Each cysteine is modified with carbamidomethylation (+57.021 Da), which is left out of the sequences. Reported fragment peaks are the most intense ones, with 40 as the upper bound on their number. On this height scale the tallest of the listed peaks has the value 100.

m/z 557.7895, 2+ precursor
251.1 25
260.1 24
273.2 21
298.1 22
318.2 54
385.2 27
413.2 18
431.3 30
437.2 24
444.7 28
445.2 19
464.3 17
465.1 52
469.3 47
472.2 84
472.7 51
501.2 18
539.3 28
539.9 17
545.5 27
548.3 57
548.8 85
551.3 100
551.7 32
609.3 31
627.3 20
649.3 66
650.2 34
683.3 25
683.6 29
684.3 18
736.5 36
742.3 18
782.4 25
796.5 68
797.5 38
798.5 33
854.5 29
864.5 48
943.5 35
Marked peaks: {"251.1": "b2", "260.1": "y2", "548.8": "precursor-H2O++", "736.5": "y6", "742.3": "b6", "864.5": "y7"}
Rank 1: SYQYEAILK
Confidence in the match: high
PTMs: none
Chemical formula: C52H79N11O16
Calculated mass: 1113.5706 Da
Explained intensity: 16%
Organism: Prymnesium parvum
Precursor neutral mass: 1113.564 Da
Order not shown by the fragments: S1-Y2, Y4-A6, L8-K9

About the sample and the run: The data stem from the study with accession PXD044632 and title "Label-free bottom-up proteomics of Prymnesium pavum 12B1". Sample: Prymnesium parvum. The sample: strain: 12B1; material: lyophilized cell pellet; extract: tryptic peptides (urea/SDS lysate). Enzyme used for proteolysis: trypsin. Instrument used: Orbitrap Fusion. Fragmentation used: CID. Fragment m/z values are accurate only to about 0.5.